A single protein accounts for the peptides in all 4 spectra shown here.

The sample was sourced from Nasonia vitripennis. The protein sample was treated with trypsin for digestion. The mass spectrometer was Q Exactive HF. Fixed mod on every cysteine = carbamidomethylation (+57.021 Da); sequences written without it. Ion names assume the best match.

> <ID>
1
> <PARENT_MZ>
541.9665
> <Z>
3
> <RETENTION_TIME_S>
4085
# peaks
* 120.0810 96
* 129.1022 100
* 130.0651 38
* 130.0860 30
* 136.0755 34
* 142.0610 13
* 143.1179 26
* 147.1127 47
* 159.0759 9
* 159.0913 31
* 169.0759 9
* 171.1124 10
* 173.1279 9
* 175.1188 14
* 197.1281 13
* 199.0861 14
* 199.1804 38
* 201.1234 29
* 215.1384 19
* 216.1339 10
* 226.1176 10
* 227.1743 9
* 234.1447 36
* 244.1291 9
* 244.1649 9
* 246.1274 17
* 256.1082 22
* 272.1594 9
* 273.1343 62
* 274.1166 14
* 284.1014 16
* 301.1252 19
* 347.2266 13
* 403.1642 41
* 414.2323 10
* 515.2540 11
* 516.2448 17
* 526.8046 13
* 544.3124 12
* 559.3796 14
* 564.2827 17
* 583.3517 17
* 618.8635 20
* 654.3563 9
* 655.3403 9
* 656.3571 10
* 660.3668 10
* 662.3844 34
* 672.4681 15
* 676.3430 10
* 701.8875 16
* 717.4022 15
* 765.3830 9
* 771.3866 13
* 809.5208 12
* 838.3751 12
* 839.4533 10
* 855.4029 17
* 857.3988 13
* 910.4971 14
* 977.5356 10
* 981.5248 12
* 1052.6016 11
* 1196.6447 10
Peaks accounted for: 147.1127 -> y1 +K | 234.1447 -> y2 +S | 347.2266 -> y3 +L | 559.3796 -> y5 +VL | 672.4681 -> y6 +I | 809.5208 -> y7 +H | 1052.6016 -> y9 +NE | 526.8046 -> y9²⁺ | 583.3517 -> y10²⁺ +L | 618.8635 -> y11²⁺ +A | 662.3844 -> y12²⁺ +S | 301.1252 -> b2 +NW | 129.1022 -> y1-H2O | 130.0860 -> y1-NH3 | 216.1339 -> y2-H2O | 284.1014 -> b2-NH3 | 273.1343 -> a2 | 272.1594 -> int(SAL) | 159.0913 -> imm. W
Likeliest peptide: NWSALNEHIVLLSK (confidence 0.99)

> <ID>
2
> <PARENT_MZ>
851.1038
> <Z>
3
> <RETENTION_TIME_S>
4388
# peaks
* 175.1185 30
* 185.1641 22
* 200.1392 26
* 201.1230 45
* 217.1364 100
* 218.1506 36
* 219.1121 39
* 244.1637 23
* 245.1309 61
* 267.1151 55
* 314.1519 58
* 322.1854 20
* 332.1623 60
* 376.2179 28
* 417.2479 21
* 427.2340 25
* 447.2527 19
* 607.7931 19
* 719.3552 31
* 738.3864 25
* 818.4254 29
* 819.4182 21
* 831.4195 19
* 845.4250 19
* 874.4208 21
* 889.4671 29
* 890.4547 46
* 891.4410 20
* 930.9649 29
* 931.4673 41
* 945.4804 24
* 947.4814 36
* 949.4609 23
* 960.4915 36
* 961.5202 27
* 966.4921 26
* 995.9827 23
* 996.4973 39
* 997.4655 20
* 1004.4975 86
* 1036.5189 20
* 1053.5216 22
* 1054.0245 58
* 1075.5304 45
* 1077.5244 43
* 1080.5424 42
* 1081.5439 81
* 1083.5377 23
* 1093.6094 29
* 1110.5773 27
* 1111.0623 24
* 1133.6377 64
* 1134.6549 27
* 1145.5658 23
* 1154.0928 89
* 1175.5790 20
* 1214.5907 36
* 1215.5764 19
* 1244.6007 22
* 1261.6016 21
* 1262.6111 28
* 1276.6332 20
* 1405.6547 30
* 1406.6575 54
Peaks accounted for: 218.1506 -> y2 +KA | 376.2179 -> y4 +SA | 447.2527 -> y5 +A | 949.4609 -> y9 | 1077.5244 -> y10 +Q | 1214.5907 -> y11 +H | 607.7931 -> y11²⁺ | 890.4547 -> y16²⁺ | 947.4814 -> y17²⁺ +N | 1004.4975 -> y18²⁺ +N | 1054.0245 -> y19²⁺ +V | 1110.5773 -> y20²⁺ +L | 1154.0928 -> y21²⁺ +S | 245.1309 -> b2 +LM | 332.1623 -> b3 +S | 930.9649 -> b16²⁺ | 996.4973 -> b17²⁺ +M | 200.1392 -> y2-H2O | 201.1230 -> y2-NH3 | 931.4673 -> y9-H2O | 831.4195 -> y15-NH3²⁺ | 995.9827 -> y18-NH3²⁺ | 1145.5658 -> y21-NH3²⁺ | 314.1519 -> b3-H2O | 427.2340 -> b4-H2O | 217.1364 -> a2 | 845.4250 -> p-NH3³⁺
Likeliest peptide: LMSLVNNTTHLIHQEEMLASAKA (confidence 0.99)

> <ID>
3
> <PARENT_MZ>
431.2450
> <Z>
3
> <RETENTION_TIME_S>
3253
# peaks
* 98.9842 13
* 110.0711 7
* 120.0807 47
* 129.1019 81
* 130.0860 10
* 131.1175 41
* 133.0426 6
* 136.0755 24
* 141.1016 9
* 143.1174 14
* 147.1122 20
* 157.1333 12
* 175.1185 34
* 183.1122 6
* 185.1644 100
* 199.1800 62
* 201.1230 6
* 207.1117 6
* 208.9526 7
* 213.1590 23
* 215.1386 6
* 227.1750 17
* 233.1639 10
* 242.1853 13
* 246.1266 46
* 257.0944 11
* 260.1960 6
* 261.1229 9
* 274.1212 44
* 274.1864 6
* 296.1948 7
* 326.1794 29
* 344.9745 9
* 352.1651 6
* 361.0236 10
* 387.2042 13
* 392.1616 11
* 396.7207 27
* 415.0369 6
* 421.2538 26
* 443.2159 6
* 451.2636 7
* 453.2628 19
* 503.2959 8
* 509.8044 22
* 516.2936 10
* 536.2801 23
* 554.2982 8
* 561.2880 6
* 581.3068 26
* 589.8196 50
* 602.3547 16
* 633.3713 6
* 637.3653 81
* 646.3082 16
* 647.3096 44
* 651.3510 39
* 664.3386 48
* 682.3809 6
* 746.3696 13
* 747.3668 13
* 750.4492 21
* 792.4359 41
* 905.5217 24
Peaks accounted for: 175.1185 -> y1 +R | 274.1864 -> y2 +V | 421.2538 -> y3 +F | 536.2801 -> y4 +D | 664.3386 -> y5 +Q | 792.4359 -> y6 +K | 396.7207 -> y6²⁺ | 905.5217 -> y7 +L | 453.2628 -> y7²⁺ | 509.8044 -> y8²⁺ +L | 589.8196 -> y9²⁺ +C | 274.1212 -> b2 +LC | 387.2042 -> b3 +L | 647.3096 -> y5-NH3 | 581.3068 -> y9-NH3²⁺ | 246.1266 -> a2 | 120.0807 -> imm. F | 133.0426 -> imm. C(cam)
Likeliest peptide: LCLLKQDFVR (confidence 0.99)

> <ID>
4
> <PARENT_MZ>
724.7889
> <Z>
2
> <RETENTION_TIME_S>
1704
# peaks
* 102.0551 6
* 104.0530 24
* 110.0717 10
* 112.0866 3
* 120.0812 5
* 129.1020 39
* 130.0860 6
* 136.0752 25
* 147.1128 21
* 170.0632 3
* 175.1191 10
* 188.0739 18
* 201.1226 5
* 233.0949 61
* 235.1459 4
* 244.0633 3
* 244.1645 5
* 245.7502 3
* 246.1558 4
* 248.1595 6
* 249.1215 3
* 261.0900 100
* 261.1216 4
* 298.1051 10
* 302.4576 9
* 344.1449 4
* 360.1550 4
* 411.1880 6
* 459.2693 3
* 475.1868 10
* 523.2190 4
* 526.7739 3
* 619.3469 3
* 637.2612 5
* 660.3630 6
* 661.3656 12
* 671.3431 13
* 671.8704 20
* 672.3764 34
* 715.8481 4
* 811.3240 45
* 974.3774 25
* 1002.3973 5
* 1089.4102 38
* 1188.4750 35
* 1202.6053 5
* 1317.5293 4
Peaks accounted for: 147.1128 -> y1 +K | 248.1595 -> y2 +T | 523.2190 -> y4 +CD | 637.2612 -> y5 +N | 811.3240 -> y7 +SS | 974.3774 -> y8 +Y | 1089.4102 -> y9 +D | 1188.4750 -> y10 +V | 1317.5293 -> y11 +E | 261.0900 -> b2 +ME | 360.1550 -> b3 +V | 475.1868 -> b4 +D | 129.1020 -> y1-H2O | 130.0860 -> y1-NH3 | 233.0949 -> a2 | 344.1449 -> int(EVD) | 102.0551 -> imm. E | 104.0530 -> imm. M | 136.0752 -> imm. Y
Likeliest peptide: MEVDYSSNCDTK (confidence 0.99)

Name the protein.
PCI domain-containing protein (100115111, A0A7M7G9N7).

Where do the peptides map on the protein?
MEVDYSSNCDTK (15-26), NWSALNEHIVLLSK (78-91), LCLLKQDFVR (191-200), LMSLVNNTTHLIHQEEMLASAKA (431-453).

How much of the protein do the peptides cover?
Together they cover 59 out of 453 residues (13%).